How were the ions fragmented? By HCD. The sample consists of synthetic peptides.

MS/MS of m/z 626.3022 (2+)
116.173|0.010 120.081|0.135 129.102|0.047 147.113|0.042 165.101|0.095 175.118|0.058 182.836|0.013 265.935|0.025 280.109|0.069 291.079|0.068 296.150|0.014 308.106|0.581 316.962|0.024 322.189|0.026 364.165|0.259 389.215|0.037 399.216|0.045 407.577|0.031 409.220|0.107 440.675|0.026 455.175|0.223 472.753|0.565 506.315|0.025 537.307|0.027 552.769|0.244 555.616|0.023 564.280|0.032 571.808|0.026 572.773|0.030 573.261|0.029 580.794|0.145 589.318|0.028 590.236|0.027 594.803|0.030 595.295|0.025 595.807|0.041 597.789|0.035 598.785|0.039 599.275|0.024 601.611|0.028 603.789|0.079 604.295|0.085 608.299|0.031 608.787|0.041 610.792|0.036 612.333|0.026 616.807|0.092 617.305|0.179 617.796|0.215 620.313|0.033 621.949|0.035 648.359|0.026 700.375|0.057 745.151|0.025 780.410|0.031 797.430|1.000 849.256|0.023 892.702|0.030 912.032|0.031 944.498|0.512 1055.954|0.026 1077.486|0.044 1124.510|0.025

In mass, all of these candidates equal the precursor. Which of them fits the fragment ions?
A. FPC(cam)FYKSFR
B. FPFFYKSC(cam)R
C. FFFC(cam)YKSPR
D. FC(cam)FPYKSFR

Select D (FC(cam)FPYKSFR).

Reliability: 0.99
Peak labels:
y1+	175.118
y2+	322.189
y3+	409.220
y4+	537.307
y5+	700.375
y6+	797.430
y6++	399.216
y7+	944.498
y7++	472.753
y8++	552.769
b2+	308.106
b3+	455.175
b8+	1077.486
y6-NH3+	780.410
a2+	280.109
p-H2O++	617.305
p-NH3++	617.796
internal-PYK	389.215
imm. F	120.081